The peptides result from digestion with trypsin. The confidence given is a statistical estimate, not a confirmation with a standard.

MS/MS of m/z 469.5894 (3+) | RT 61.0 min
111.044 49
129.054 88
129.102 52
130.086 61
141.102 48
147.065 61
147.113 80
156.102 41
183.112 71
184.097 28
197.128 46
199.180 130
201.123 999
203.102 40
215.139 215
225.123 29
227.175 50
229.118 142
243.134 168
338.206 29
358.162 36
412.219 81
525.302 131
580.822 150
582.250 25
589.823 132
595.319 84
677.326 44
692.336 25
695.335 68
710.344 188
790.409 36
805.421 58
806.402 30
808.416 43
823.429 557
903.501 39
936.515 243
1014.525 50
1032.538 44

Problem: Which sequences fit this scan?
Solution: DLELILDRYEK
Assignment confidence: 0.99

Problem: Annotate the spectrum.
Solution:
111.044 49 none
129.054 88 none
129.102 52 y1-H2O+
130.086 61 y1-NH3+
141.102 48 none
147.065 61 none
147.113 80 y1+
156.102 41 none
183.112 71 none
184.097 28 none
197.128 46 none
199.180 130 LI-CO internal
201.123 999 a2+
203.102 40 none
215.139 215 LE-CO internal
225.123 29 LE-H2O internal
227.175 50 LI internal
229.118 142 b2+
243.134 168 LE internal
338.206 29 none
358.162 36 b3+
412.219 81 y6++
525.302 131 y8++
580.822 150 y9-H2O++
582.250 25 none
589.823 132 y9++
595.319 84 y4+
677.326 44 none
692.336 25 y5-H2O+
695.335 68 none
710.344 188 y5+
790.409 36 none
805.421 58 y6-H2O+
806.402 30 y6-NH3+
808.416 43 none
823.429 557 y6+
903.501 39 none
936.515 243 y7+
1014.525 50 none
1032.538 44 none

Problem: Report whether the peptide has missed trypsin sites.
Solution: 1, C-terminal to R8.

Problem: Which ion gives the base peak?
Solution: The peak at m/z 201.123 is the ion a2+, which here means the first 2 residues (DL), charge 1+, minus CO.